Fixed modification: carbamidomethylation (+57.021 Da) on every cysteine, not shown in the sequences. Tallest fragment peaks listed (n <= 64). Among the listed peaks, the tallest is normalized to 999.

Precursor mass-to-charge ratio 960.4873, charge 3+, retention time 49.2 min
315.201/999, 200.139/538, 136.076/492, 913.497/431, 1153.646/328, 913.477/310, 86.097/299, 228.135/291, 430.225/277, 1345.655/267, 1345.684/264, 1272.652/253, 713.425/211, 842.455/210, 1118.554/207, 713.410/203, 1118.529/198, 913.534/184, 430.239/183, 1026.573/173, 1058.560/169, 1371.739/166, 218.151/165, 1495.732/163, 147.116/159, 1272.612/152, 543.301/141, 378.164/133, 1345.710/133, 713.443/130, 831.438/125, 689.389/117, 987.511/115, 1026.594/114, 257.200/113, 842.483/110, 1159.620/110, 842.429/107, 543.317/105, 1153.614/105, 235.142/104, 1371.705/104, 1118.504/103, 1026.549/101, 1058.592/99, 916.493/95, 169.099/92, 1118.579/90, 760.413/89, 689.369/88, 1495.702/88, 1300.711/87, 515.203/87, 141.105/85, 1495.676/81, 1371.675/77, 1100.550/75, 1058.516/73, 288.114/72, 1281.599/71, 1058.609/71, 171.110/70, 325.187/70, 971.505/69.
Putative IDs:
1. NLPIGHGLNAATGEYVDMIAEGILDPAK - 0.99
Theoretical neutral mass: 2878.4535 Da
Intensity explained: 50%
Bond coverage: 17 of 27
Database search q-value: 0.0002
Observed mass: 2878.440 Da
Order not shown by the fragments: N1-L2, I4-G7, L8-N9, G13-E14, D17-M18, G22-I23, A27-K28
Fragment ions:
86.10 imm(L/I)
136.08 imm(Y)
200.14 a2
218.15 y2
228.14 b2
315.20 y3
325.19 b3
378.16 YVD internal
430.23 y4
543.32 y5
689.37 b7
713.43 y7
842.46 y8
913.50 y9
916.49 b9
1026.57 y10
1058.56 b11
1159.62 b12
1272.65 y12
1345.68 b14
1371.71 y13

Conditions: Species sampled: Streptomyces globisporus. Recorded for this sample: material: mycelium; setting: rhizosphere isolate of wild medicinal plants; medium: ISP-4 broth; time: 3 days growth; extract: intracellular proteins, tryptic digest. The sample was digested using trypsin. Mass spectrometer used: TripleTOF 5600.